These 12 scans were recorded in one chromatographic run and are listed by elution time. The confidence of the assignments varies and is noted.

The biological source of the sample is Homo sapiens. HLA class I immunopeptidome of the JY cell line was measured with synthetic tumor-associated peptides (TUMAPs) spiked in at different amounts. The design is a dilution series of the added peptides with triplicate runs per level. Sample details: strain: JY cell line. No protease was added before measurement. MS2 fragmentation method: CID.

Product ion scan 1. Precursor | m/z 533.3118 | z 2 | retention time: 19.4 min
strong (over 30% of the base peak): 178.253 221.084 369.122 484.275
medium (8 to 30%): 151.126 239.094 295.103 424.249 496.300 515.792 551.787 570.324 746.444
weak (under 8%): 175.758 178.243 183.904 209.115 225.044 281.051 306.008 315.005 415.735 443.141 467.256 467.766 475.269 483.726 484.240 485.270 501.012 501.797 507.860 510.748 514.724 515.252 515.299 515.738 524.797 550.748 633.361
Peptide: NPRKHITSL [fairly confident]
Bonds covered: 5 of 8
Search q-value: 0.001
Peaks accounted for: 415.735 -> b7-17^2+, 424.249 -> b7^2+, 467.766 -> b8^2+, 496.300 -> b4, 524.797 -> precursor-17^2+, 570.324 -> y5, 633.361 -> b5, 746.444 -> b6

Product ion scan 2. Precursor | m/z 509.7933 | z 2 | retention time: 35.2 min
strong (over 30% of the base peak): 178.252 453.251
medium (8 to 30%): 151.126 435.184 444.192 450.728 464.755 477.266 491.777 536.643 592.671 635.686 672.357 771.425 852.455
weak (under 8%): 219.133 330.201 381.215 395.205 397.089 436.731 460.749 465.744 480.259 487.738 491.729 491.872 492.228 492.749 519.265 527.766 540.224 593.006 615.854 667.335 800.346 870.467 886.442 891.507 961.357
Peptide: APRQIPSHI [tentative]
Peaks accounted for: 453.251 -> b4, 870.467 -> b8-17

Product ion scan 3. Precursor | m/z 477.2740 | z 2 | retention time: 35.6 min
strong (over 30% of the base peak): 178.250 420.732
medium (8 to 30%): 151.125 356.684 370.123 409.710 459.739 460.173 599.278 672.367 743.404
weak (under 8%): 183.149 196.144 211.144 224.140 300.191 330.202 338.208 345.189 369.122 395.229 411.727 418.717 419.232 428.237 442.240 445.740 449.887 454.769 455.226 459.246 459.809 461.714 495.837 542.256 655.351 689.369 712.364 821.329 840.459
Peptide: IPAGERPTI [confident]
Bonds covered: 5 of 8
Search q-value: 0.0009
Organism: Homo sapiens
Peaks accounted for: 183.149 -> a2, 211.144 -> b2, 330.202 -> y3, 411.727 -> b8^2+, 420.732 -> y8^2+, 672.367 -> y6, 743.404 -> y7, 840.459 -> y8

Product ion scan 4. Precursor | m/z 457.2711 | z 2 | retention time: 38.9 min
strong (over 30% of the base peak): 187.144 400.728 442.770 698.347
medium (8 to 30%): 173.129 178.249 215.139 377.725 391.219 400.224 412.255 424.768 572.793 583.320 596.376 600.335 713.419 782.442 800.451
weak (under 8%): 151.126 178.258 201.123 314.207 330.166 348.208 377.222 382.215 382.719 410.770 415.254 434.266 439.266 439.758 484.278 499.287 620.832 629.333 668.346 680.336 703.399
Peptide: IPKSAVGEL [fairly confident]
Bonds covered: 4 of 8
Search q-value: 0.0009
Peaks accounted for: 382.719 -> b8-18^2+, 400.728 -> y8^2+, 596.376 -> b6, 703.399 -> y7, 782.442 -> b8, 800.451 -> y8
Probably co-isolated: SLLTSPPKA/2 at m/z 457.27, with 201.123 -> b2, 314.207 -> b3, 412.255 -> y4, 415.254 -> b4, 499.287 -> y5, 600.335 -> y6, 713.419 -> y7

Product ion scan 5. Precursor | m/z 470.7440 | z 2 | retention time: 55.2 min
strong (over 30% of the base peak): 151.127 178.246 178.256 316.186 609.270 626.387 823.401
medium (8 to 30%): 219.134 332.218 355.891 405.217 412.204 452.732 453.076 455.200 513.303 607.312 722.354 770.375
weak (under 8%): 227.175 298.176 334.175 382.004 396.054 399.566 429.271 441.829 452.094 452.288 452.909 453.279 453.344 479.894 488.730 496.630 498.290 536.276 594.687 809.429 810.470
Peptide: AVYAGM(ox)ITV [confident]
Bonds covered: 6 of 8
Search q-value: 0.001
Organism: Homo sapiens
Peaks accounted for: 219.134 -> y2, 332.218 -> y3, 334.175 -> b3, 405.217 -> b4, 536.276 -> y5, 607.312 -> y6, 609.270 -> b6, 722.354 -> b7, 770.375 -> y7, 823.401 -> b8
Probably co-isolated: KLAEALPSL/2 at m/z 471.29, with 316.186 -> y3, 429.271 -> y4, 513.303 -> b5, 626.387 -> b6, 810.470 -> b8

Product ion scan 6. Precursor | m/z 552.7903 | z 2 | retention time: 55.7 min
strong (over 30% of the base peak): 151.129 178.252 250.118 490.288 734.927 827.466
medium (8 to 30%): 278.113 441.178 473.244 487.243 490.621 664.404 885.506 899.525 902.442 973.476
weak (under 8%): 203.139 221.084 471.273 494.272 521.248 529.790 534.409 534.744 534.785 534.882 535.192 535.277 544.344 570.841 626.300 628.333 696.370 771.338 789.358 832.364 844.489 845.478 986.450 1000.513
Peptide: NYYGKYIAL [confident]
Bonds covered: 6 of 8
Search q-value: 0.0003
Organism: Homo sapiens
Peaks accounted for: 203.139 -> y2, 250.118 -> a2, 278.113 -> b2, 441.178 -> b3, 487.243 -> b8^2+, 626.300 -> b5, 664.404 -> y6, 789.358 -> b6, 827.466 -> y7, 902.442 -> b7, 973.476 -> b8

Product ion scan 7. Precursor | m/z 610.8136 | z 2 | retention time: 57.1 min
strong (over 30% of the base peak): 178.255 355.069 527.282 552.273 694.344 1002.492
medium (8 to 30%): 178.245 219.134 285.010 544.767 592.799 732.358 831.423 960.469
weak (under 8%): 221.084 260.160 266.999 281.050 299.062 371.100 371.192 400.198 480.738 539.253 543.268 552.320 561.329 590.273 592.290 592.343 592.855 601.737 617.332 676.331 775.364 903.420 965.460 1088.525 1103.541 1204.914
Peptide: ALADGVTM(ox)QVTV [confident]
Bonds covered: 7 of 11
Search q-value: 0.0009
Organism: Homo sapiens
Peaks accounted for: 219.134 -> y2, 371.192 -> b4, 527.282 -> b6, 676.331 -> y6-18, 694.344 -> y6, 775.364 -> b8, 903.420 -> b9, 965.460 -> y9, 1002.492 -> b10, 1103.541 -> b11
Probably co-isolated: KLM(ox)DLDVEQL/2 at m/z 610.32, with 260.160 -> y2, 617.332 -> b5, 732.358 -> b6, 831.423 -> b7, 960.469 -> b8, 1088.525 -> b9

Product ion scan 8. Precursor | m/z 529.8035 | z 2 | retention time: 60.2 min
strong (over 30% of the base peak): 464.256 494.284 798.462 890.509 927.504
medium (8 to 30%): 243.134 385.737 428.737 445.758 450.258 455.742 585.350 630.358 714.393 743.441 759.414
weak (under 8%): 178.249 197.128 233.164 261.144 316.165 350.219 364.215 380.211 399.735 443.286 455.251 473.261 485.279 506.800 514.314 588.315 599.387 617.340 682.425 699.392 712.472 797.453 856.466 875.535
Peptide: APFLRNVEL [confident]
Bonds covered: 8 of 8
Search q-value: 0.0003
Organism: Homo sapiens
Peaks accounted for: 243.134 -> y2-18, 261.144 -> y2, 316.165 -> b3, 399.735 -> b7^2+, 445.758 -> y7^2+, 455.251 -> b8-18^2+, 455.742 -> b8-17^2+, 464.256 -> b8^2+, 485.279 -> y8-18^2+, 494.284 -> y8^2+, 514.314 -> internal PFLR, 585.350 -> b5, 630.358 -> y5, 699.392 -> b6, 743.441 -> y6, 798.462 -> b7, 890.509 -> y7, 927.504 -> b8

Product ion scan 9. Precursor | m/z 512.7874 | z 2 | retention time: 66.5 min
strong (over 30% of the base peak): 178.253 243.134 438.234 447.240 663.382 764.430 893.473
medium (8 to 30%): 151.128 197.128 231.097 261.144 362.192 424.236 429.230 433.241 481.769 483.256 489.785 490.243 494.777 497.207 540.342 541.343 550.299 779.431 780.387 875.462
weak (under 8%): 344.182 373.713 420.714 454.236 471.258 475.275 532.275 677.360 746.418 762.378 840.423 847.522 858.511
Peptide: ALHDILTEI [confident]
Bonds covered: 4 of 8
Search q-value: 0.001
Organism: Homo sapiens
Peaks accounted for: 231.097 -> internal TE, 243.134 -> y2-18, 261.144 -> y2, 344.182 -> y3-18, 362.192 -> y3, 373.713 -> b7-18^2+, 438.234 -> b8-18^2+, 447.240 -> b8^2+, 475.275 -> y4, 550.299 -> b5, 663.382 -> b6, 746.418 -> b7-18, 764.430 -> b7, 875.462 -> b8-18, 893.473 -> b8

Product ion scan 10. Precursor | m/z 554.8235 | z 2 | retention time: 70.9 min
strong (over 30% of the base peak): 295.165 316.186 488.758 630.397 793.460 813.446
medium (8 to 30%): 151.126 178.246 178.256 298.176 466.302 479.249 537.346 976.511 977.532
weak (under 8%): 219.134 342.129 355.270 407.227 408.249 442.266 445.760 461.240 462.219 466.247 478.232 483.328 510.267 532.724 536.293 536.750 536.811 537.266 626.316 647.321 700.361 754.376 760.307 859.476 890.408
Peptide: KLLQFYPSL [confident]
Bonds covered: 5 of 8
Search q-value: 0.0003
Organism: Homo sapiens
Peaks accounted for: 219.134 -> y2, 298.176 -> y3-18, 316.186 -> y3, 355.270 -> b3, 445.760 -> b7^2+, 461.240 -> y4-18, 466.302 -> b4-17, 479.249 -> y4, 483.328 -> b4, 626.316 -> y5, 630.397 -> b5, 754.376 -> y6, 793.460 -> b6
Probably co-isolated: RLDDSLLYL/2 at m/z 554.31, with 295.165 -> y2, 408.249 -> y3, 700.361 -> b6, 813.446 -> b7, 976.511 -> b8

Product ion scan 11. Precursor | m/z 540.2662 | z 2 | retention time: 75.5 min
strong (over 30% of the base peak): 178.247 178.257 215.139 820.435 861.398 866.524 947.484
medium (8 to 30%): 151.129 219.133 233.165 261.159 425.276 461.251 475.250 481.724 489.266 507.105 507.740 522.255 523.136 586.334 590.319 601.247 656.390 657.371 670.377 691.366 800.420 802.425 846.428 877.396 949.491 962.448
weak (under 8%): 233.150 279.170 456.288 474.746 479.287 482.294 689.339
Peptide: ALADDDFLTV [fairly confident]
Bonds covered: 3 of 9
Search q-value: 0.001
Organism: Homo sapiens
Peaks accounted for: 219.133 -> y2, 479.287 -> y4, 601.247 -> b6, 861.398 -> b8, 877.396 -> y8-18, 962.448 -> b9

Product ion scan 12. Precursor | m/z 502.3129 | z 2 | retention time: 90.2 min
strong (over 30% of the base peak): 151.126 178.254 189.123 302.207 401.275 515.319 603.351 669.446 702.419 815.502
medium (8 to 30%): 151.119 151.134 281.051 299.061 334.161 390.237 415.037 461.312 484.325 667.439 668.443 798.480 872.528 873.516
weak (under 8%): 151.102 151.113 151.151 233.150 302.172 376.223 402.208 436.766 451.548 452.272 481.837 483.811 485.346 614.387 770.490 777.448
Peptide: LLYVNVIGL [confident]
Bonds covered: 7 of 8
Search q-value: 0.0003
Organism: Homo sapiens
Peaks accounted for: 189.123 -> y2, 302.207 -> y3, 376.223 -> internal LYV, 390.237 -> b3, 401.275 -> y4, 515.319 -> y5, 603.351 -> b5, 614.387 -> y6, 702.419 -> b6, 777.448 -> y7, 798.480 -> b7-17, 815.502 -> b7, 872.528 -> b8, 873.516 -> y8-17